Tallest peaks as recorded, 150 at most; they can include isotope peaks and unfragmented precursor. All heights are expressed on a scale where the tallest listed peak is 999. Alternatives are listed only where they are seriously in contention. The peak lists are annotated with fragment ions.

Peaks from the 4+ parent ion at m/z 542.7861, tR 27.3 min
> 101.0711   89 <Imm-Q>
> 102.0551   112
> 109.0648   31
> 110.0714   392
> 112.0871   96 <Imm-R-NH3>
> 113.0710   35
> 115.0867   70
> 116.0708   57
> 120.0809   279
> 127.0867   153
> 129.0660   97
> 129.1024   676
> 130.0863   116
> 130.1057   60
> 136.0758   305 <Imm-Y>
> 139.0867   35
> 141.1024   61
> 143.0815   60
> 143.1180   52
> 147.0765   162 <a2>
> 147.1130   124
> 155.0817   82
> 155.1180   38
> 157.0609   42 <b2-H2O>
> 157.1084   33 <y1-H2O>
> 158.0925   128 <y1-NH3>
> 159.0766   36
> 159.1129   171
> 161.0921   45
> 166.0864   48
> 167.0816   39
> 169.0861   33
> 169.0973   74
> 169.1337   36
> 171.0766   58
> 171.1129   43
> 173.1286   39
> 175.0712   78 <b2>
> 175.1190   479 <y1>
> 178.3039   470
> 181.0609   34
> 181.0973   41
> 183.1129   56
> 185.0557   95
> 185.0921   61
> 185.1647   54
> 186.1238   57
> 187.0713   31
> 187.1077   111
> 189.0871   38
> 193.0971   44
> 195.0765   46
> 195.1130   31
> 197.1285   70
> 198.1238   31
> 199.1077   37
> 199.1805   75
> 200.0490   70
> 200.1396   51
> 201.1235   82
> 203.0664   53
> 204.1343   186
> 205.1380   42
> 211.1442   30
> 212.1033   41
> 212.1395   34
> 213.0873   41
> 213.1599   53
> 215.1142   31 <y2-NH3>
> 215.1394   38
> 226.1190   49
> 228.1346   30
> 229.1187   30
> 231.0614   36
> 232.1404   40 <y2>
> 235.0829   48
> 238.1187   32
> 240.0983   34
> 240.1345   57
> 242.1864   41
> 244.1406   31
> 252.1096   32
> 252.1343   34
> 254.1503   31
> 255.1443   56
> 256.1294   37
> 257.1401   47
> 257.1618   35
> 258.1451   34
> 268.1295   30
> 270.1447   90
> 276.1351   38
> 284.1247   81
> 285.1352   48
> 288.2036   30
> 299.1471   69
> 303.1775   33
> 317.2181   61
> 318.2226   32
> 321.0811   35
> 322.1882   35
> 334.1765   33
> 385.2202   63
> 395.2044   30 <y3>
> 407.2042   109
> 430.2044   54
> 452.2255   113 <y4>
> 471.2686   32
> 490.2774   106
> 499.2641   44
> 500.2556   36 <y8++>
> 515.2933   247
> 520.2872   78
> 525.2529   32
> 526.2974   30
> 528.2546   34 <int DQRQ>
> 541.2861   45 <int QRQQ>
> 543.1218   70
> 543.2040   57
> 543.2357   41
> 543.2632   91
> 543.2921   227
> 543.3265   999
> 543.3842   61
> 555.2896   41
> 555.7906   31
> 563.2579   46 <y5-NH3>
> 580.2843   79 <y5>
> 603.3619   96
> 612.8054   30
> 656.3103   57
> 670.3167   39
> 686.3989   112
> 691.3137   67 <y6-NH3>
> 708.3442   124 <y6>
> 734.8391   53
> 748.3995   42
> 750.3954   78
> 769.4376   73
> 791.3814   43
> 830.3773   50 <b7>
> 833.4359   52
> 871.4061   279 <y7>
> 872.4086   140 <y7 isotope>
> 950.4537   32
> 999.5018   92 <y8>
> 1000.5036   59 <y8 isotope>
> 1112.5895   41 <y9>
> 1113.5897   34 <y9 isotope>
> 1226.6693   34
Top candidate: SSDQRQQILLKYQQGYGR
Confidence in the match: very strong, 99%
Competing matches: n/a
Mods: none; Formula: C93H150N30O30; Calculated monoisotopic mass: 2167.1134 Da; Precursor mass error: +0.9 ppm; Bond coverage: 11 of 17; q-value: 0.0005; Precursor neutral mass: 2167.115 Da; Residues whose order the peaks leave open: D3-Q7
Probably mixed in: TSM[Oxidation]M[Oxidation]IRPAF (2+, m/z 543.26): y1 166.09, b2 189.09, y3 334.18, y4 490.28, y5 603.36, y6 750.40

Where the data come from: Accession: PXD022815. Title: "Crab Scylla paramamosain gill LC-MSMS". organism=Scylla paramamosain. The digest was prepared with trypsin. The measurements used Orbitrap Fusion Lumos as the mass spectrometer and HCD for fragmentation.